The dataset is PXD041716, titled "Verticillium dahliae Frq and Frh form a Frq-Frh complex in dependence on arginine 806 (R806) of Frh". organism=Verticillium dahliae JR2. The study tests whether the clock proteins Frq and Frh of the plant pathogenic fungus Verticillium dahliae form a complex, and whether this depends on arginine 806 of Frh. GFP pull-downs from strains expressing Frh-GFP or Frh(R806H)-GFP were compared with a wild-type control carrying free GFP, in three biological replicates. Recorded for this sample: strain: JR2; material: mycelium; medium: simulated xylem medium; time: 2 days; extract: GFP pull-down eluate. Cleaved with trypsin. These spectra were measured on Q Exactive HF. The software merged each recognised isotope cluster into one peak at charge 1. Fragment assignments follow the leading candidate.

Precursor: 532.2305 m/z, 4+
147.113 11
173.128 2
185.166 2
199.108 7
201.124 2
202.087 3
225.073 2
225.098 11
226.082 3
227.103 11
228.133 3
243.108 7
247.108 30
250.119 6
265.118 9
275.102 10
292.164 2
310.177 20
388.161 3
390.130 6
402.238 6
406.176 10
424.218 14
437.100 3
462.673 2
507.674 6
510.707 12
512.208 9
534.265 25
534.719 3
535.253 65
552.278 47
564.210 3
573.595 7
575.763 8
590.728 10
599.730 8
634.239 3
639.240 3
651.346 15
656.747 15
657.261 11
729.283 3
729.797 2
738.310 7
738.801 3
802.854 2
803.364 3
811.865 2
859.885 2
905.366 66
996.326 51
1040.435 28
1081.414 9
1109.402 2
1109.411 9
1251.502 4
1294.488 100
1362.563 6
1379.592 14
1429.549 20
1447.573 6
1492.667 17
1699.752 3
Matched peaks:
y1 +K: 147.11
y2 +Y: 310.18
y3 +N: 424.22
y4 +Q: 552.28
y5 +V: 651.35
y11: 1379.59
y12 +I: 1492.67
y14²⁺ +PE: 859.89
b5: 634.24
y2-H2O: 292.16
y4-H2O: 534.27
y4-NH3: 535.25
y11-NH3: 1362.56
y13-NH3²⁺: 802.85
b2-H2O: 275.10
b3-H2O: 390.13
b8-H2O: 996.33
b9-H2O: 1109.41
b11-H2O: 1294.49
a2: 265.12
PE-CO internal: 199.11
PE internal: 227.10
IN internal: 228.13
QN internal: 243.11
Match: EYDPEINDIANYVQNYK + a calcium ion in place of two protons (+37.947 Da) (site open)
ID confidence: highly likely
From protein: 2-methylcitrate dehydratase (BJF96_g2547, A0A444RX95)
Species: Verticillium dahliae
Measured neutral mass: 2124.893 Da